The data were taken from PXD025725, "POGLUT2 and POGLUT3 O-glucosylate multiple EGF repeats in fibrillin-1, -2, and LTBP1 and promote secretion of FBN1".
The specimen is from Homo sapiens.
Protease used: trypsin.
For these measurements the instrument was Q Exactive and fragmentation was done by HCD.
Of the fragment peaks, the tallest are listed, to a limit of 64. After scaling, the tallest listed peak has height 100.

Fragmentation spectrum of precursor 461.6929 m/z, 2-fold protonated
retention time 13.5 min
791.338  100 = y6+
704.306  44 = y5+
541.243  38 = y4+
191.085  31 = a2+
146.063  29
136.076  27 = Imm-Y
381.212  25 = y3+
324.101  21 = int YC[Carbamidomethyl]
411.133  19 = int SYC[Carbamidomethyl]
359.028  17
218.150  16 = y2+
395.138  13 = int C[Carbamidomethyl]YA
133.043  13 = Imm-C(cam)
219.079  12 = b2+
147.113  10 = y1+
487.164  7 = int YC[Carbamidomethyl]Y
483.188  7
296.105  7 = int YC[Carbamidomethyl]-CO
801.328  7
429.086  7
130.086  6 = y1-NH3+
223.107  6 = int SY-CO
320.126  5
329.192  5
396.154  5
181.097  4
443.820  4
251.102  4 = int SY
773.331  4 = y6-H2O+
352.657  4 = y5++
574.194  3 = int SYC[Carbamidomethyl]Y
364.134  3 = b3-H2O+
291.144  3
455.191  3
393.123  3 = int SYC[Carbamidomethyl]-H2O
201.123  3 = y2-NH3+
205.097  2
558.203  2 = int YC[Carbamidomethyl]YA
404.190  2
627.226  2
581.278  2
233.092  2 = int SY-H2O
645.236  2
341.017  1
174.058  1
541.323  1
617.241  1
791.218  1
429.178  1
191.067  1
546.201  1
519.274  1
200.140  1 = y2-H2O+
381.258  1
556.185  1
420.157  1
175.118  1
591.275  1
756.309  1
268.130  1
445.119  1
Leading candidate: MSYC[Carbamidomethyl]YAK, probability 0.99
PTMs: carbamidomethylation on C4 | Precursor mass error: -1.3 ppm | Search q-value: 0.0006 | Source protein: Fibrillin-1 (FBN1, P35555) | Residues: 2058-2064